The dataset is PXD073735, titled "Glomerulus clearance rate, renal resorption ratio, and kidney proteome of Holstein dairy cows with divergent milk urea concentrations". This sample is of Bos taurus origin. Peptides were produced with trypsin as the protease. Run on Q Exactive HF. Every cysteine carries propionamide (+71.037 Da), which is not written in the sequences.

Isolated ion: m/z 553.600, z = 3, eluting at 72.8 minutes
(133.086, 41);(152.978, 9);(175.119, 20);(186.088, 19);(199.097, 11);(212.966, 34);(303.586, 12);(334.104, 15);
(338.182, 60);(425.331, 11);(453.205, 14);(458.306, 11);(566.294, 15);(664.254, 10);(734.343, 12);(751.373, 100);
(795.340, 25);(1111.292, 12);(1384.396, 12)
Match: DAM(+15.99)FSNLIGQLDYR, 99%
PTMs: oxidation on M3
Formula: C72H111N19O24S
Monoisotopic mass: 1657.7770 Da
Matched intensity: 63%
Fragment ions:
175.119,y(1)
186.088,internal GQ
334.104,b(3)
338.182,y(2)
453.205,y(3)
566.294,y(4)
734.343,y(6)-NH3
751.373,y(6)
795.340,b(7)